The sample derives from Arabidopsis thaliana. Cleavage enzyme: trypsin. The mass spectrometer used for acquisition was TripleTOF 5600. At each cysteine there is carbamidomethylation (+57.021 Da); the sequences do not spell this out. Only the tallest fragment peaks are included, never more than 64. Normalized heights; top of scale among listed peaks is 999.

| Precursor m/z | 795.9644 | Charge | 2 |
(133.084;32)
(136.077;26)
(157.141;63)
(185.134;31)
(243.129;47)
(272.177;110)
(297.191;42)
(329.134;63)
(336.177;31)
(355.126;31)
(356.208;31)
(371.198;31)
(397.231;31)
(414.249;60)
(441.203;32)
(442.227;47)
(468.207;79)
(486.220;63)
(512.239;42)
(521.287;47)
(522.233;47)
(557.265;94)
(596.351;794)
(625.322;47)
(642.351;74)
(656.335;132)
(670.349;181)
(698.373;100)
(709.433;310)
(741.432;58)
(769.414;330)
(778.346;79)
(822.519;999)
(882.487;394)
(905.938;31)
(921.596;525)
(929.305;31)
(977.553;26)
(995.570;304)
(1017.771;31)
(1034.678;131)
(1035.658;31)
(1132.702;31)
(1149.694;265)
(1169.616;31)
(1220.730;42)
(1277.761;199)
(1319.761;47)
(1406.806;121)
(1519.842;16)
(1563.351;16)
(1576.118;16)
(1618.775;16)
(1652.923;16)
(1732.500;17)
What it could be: {"ALEGADLVIIPAGVPR": 0.99}
Elemental formula: C72H123N19O21; Precursor error: +0.1 ppm; Share of listed intensity explained: 77%; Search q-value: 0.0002; Neutral mass: 1589.914 Da; Residues whose order the peaks leave open: A1-L2, P11-V14, P15-R16
Fragment matches: 272.177 = y2; 596.351 = y6; 709.433 = y7; 822.519 = y8; 921.596 = y9; 1034.678 = y10; 1149.694 = y11; 1220.730 = y12; 1277.761 = y13; 1406.806 = y14; 371.198 = b4; 442.227 = b5; 557.265 = b6; 670.349 = b7; 769.414 = b8; 882.487 = b9; 995.570 = b10; 1319.761 = b14; 977.553 = b10-H2O; 642.351 = a7